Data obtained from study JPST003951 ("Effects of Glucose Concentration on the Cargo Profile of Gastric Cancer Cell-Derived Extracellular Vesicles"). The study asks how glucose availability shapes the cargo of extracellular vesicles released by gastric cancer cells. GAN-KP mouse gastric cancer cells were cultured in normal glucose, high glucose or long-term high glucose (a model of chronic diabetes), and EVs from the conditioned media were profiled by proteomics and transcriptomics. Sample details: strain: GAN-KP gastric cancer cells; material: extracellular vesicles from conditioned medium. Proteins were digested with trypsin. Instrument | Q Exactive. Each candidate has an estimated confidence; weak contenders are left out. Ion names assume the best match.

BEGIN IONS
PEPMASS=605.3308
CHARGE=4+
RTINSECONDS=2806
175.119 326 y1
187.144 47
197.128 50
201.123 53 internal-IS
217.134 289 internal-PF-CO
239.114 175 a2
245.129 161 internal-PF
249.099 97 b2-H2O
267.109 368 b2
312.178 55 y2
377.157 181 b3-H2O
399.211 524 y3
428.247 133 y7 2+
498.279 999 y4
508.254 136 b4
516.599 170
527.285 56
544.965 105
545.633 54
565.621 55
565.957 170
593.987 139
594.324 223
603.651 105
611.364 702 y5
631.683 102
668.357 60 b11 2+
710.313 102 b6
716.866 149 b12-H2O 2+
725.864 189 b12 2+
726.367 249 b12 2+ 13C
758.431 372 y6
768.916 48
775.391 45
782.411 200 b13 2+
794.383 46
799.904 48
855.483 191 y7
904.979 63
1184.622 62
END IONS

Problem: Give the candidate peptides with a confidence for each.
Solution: HEQISDLDRLKDLPFIVSHR
Match probability: 99%
Runners-up: n/a

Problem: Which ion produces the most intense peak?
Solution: It is y4 at m/z 498.279: the last 4 residues (VSHR), charge 1+.

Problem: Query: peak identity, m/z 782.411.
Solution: m/z 782.411 corresponds to b13 2+, i.e. the first 13 residues (HEQISDLDRLKDL), charge 2+.

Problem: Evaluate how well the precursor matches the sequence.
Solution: From the calculated m/z, 605.3277, an error of +5.2 ppm follows.

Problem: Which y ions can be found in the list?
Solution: y1, y2, y3, y4, y5, y6 and y7.